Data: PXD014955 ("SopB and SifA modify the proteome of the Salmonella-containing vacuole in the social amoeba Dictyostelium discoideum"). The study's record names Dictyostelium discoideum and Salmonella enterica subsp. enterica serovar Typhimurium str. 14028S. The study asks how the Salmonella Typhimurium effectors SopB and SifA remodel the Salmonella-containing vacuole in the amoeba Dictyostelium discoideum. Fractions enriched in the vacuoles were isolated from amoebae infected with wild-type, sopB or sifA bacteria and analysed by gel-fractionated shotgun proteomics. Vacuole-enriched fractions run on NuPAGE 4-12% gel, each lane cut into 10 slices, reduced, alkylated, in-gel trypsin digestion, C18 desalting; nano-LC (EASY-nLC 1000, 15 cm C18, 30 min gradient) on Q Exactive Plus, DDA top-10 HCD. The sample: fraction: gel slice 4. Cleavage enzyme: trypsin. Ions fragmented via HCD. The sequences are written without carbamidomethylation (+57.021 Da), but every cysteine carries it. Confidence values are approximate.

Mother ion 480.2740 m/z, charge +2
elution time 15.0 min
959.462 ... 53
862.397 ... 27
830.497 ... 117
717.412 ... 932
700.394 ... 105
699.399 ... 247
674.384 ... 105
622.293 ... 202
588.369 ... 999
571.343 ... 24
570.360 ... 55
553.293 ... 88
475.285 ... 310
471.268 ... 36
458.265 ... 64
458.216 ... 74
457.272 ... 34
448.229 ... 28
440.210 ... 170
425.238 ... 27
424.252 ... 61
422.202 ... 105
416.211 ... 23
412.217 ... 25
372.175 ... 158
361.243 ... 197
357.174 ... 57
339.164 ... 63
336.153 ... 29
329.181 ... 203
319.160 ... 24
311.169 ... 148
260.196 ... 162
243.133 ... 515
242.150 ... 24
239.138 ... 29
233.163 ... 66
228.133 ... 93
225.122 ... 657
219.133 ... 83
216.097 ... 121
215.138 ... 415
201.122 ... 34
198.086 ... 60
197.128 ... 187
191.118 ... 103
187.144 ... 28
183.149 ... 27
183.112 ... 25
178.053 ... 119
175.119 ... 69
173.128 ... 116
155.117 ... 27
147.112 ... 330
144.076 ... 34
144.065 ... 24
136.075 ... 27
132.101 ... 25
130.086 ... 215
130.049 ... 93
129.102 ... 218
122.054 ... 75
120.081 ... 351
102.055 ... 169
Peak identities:
| m/z | ion |
|---|---|
| 147.112 | y1 +K |
| 260.196 | y2 +I |
| 361.243 | y3 +T |
| 475.285 | y4 +N |
| 588.369 | y5 +L |
| 717.412 | y6 +E |
| 830.497 | y7 +L |
| 130.049 | b1 +(+42.01)-S |
| 243.133 | b2 +L |
| 372.175 | b3 +E |
| 129.102 | y1-H2O |
| 130.086 | y1-NH3 |
| 457.272 | y4-H2O |
| 570.360 | y5-H2O |
| 571.343 | y5-NH3 |
| 699.399 | y6-H2O |
| 225.122 | b2-H2O |
| 102.055 | a1 |
| 215.138 | a2 |
| 471.268 | precursor-H2O^2 |
| 198.086 | int NT-H2O |
| 216.097 | int NT |
| 228.133 | int LN |
| 311.169 | int LNT-H2O |
| 329.181 | int LNT |
| 339.164 | int ELN-H2O |
| 357.174 | int ELN |
Putative peptide: (+42.01)-SLELNTIK
Confidence: 0.99
PTMs: acetylation on the N-terminus
Molecular formula: C42H74N10O15
Calculated monoisotopic mass: 958.5335 Da
Intensity explained: 71%
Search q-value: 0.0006
Protein: Eukaryotic translation initiation factor 3 subunit D (eif3d, Q554U9)
Organism: Dictyostelium discoideum
Observed mass: 958.533 Da
Order taken from the database: none